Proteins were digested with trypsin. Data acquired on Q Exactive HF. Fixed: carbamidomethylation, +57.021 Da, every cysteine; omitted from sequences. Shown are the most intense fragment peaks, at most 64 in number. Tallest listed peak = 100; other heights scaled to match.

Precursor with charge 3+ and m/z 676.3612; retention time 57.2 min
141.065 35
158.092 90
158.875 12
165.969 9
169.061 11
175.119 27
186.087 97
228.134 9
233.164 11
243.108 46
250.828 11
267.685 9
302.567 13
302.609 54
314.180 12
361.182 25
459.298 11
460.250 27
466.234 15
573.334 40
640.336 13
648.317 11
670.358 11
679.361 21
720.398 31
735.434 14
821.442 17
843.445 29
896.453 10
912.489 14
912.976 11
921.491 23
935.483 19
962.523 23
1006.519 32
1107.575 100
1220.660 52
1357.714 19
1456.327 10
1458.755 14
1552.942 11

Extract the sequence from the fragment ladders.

The precursor at m/z 676.3612, charge 3+, has a neutral mass of 2026.062 Da.

y series, C-terminal residue first, counted from water plus a proton (19.018):
y1 175.119: +156.101 = R
y(n) 361.182: +186.063 = a gap consistent with W, or A + D, or E + G
y(n) 460.250: +99.068 = V
y(n) 573.334: +113.084 = L/I
y(n) 720.398: +147.064 = F
y(n) 821.442: +101.044 = T
y(n) 935.483: +114.041 = N
y(n) 1006.519: +71.036 = A
y(n) 1107.575: +101.056 = T
y(n) 1220.660: +113.085 = L/I
y(n) 1357.714: +137.054 = H
y(n) 1458.755: +101.041 = T
MH+ - last y ion: 568.31 = an open gap

Beginning at a proton (1.007), read the b ions from the N-terminus:
b2 186.087: +185.080 = a gap consistent with A + N, or G + Q
b3 243.108: +57.021 = G
b(n) 670.358: +427.250 = an open gap

Between the cleavages of b 243.108 and y 1458.755, by the precursor mass: 326.21 = an open gap

The steps fix [gap 185.080]G[gap 326.21]THLTANTFLV[gap 186.063]R, where a mass stands for residues that they leave open. Read L as L or I.

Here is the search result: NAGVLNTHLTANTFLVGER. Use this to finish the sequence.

- NA: calculated 185.080, observed 185.080
- VLN: calculated 326.195, observed 326.21
- GE: calculated 186.064, observed 186.063
Total: 2026.060 Da calculated, 2026.062 Da from the precursor.

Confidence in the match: very strong
Annotation: 158.092 (a2); 169.061 (b2-NH3); 175.119 (y1); 186.087 (b2); 228.134 (int. LN); 243.108 (b3); 361.182 (y3); 460.250 (y4); 573.334 (y5); 670.358 (b7); 679.361 (y12++); 720.398 (y6); 821.442 (y7); 843.445 (y15++); 912.489 (y17-H2O++); 912.976 (y17-NH3++); 921.491 (y17++); 935.483 (y8); 1006.519 (y9); 1107.575 (y10); 1220.660 (y11); 1357.714 (y12); 1458.755 (y13)